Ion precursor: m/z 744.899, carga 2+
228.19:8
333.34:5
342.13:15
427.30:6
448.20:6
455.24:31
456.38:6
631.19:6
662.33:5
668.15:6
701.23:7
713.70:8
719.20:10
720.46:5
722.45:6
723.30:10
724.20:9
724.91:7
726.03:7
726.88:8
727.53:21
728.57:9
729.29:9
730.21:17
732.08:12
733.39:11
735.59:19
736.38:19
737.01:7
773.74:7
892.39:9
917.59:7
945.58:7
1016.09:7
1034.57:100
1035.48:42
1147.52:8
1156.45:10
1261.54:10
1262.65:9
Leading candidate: NLNIPFQTIDWK, probability 99%
PTMs: none
Bonds covered: 6 of 11
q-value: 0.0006
Residues the ladder does not order: N1-L2, P5-Q7, T8-I9, W11-K12
Fragment ions: 1034.57 y8 | 1035.48 y8 M+1 | 455.24 b4 | 342.13 b3 | 1261.54 y10 | 1156.45 b10 | 1262.65 y10 M+1 | 228.19 b2 | 1147.52 y9 | 456.38 b4 M+1 | 427.30 a4 | 448.20 y3 | 631.19 y10++ | 662.33 y5 | 333.34 y2

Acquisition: The study covers Bathymodiolus thermophilus and Bathymodiolus azoricus. The sample: material: gill tissue. Proteins were cut into peptides with trypsin. Expect fragment mass errors of up to 0.5 m/z.